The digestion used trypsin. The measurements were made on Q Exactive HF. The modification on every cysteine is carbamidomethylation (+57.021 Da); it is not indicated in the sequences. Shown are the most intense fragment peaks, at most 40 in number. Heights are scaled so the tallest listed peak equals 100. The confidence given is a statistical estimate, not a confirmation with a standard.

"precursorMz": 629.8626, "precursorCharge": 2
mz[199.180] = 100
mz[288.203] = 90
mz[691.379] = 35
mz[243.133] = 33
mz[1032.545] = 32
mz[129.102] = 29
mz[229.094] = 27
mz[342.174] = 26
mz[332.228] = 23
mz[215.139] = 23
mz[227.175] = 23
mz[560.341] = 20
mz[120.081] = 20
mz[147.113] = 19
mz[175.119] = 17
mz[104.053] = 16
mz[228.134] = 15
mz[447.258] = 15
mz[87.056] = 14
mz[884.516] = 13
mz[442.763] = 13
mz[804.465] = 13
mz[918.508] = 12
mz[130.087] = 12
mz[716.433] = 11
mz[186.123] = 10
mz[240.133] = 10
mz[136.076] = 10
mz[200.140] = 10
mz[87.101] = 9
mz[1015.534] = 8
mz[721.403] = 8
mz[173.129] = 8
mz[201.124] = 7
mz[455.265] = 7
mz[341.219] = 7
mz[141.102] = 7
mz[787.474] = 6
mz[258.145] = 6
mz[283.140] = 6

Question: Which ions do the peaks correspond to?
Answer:
mz,ion
199.180,a2
691.379,y6
1032.545,y9
129.102,y1-H2O
229.094,internal NN
332.228,y3
227.175,b2
560.341,y5
147.113,y1
104.053,immonium M
228.134,internal IN
447.258,y4
87.056,immonium N
804.465,y7
918.508,y8
130.087,y1-NH3
186.123,internal GK
200.140,internal IN-CO
1015.534,y9-NH3
455.265,b4
341.219,b3

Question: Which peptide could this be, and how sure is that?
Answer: LINNIMLDGKK
Match confidence: 0.90
Next best: LINNIMIDGKK [0.10]
These differ only by I and L, which have the same mass.

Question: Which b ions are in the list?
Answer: b2, b3 and b4.